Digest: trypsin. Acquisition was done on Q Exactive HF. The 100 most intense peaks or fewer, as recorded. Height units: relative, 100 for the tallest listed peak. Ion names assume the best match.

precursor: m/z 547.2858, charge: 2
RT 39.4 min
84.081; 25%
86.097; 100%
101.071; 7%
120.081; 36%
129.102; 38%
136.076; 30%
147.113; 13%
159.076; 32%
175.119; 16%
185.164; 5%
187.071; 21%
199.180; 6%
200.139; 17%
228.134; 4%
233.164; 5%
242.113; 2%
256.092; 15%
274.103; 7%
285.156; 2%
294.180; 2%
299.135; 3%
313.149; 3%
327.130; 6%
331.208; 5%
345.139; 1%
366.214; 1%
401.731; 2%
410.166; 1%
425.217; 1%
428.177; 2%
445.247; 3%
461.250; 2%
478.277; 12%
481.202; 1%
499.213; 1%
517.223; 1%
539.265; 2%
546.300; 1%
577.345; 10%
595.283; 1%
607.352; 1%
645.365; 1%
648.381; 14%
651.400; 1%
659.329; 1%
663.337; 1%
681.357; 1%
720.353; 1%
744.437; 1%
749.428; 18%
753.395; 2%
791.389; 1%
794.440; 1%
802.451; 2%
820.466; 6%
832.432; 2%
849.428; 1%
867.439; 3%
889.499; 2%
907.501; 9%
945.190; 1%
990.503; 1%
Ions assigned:
175.119,y1 +R
331.208,y3 +GV
478.277,y4 +F
577.345,y5 +V
648.381,y6 +A
749.428,y7 +T
820.466,y8 +A
907.501,y9 +S
187.071,b2 +DA
274.103,b3 +S
345.139,b4 +A
517.223,b6 +TA
461.250,y4-NH3
366.214,y7-H2O^2+
802.451,y8-H2O
401.731,y8-H2O^2+
445.247,y9-H2O^2+
256.092,b3-H2O
327.130,b4-H2O
428.177,b5-H2O
499.213,b6-H2O
159.076,a2
120.081,imm F
Proposed peptide: DASATAVFGVR (firm)
PTMs: none
Matched intensity: 43%
Observed mass: 1092.557 Da